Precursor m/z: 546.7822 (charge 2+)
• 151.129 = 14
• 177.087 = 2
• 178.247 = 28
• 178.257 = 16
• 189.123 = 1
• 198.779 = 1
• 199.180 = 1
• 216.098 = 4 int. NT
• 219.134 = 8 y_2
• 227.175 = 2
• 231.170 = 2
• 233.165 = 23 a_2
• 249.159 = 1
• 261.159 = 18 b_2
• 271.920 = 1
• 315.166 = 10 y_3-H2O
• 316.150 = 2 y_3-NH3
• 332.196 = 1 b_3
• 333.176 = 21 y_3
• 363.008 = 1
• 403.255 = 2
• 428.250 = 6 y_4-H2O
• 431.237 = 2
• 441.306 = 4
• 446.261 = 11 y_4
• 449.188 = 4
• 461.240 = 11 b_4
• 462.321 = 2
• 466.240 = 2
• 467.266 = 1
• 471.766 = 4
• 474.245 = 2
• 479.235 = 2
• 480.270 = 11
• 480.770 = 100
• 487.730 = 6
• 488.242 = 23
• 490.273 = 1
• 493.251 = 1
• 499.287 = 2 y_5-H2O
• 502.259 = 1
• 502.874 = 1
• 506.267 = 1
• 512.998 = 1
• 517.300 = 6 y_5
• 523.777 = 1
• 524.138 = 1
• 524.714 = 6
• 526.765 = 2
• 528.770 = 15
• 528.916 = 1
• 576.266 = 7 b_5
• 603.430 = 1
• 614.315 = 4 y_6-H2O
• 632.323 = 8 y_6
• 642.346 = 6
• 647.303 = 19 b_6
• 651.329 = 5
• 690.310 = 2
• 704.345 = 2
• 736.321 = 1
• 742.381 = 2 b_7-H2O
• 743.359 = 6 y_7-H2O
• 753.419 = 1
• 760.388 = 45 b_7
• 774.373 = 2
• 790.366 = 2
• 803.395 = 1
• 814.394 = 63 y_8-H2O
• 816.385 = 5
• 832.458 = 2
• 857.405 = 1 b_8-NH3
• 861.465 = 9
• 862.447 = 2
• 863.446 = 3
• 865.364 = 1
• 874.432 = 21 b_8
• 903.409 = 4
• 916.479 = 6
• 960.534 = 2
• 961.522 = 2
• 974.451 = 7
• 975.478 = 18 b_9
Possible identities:
1. FLAEDALNTV (0.99)
Elemental formula: C49H77N11O17
Monoisotopic mass: 1091.5499 Da
Bonds covered: 8 of 9
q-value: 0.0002
Protein: Epithelial discoidin domain-containing receptor 1 (DDR1, Q08345)
Location: 904-913
Protein's organism: Homo sapiens
Further peaks fit a co-eluting peptide: FLQEGDLISA, 2+, precursor 546.78. Ions: 177.087 = y_2, 403.255 = y_4, 690.310 = b_6, 704.345 = y_7, 803.395 = b_7, 916.479 = b_8

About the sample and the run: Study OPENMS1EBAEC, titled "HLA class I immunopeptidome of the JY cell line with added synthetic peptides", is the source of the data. Sample organism: Homo sapiens. Conditions of this sample: strain: JY cell line. Note that the peptides were measured with no protease digestion. Fragmented by CID.